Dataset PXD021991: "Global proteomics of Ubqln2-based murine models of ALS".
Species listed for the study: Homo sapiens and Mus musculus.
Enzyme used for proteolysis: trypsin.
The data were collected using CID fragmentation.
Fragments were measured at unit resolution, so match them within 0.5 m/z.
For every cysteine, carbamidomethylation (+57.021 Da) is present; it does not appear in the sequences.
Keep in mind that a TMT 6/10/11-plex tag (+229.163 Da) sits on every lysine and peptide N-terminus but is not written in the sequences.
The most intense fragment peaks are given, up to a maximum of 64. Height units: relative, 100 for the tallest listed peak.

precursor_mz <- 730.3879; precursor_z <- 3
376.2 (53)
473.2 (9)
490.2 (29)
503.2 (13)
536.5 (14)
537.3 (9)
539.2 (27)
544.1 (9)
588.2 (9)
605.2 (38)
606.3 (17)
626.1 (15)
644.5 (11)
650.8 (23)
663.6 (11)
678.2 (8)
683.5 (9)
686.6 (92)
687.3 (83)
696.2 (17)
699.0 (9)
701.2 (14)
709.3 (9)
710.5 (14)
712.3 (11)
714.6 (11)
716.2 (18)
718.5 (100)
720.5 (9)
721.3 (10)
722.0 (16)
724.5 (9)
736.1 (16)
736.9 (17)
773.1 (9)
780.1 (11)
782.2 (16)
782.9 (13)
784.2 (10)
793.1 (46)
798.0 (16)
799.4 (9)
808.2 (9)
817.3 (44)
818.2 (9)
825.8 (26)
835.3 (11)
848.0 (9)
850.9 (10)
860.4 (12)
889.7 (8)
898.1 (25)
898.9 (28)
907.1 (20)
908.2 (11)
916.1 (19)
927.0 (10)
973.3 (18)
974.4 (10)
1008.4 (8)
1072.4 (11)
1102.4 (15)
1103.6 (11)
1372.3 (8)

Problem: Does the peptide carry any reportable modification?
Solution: No, none.

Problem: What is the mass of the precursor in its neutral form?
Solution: M = (m/z − 1.00728) × 3 = 2188.142 Da.

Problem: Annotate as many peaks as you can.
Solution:
y4 718.5
b11^2 686.6
y1 376.2
b13^2 793.1
y5 817.3
y3 605.2
y2 490.2
b7 973.3
b4-H2O 696.2
y3 13C 606.3
b8 1072.4
b7 13C 974.4
y2-NH3 473.2
parent-H2O^3 724.5
y5-H2O 799.4
y5 13C 818.2
y3-NH3 588.2

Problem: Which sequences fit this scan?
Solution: SSFYGSDVSNVVLDNK, 0.99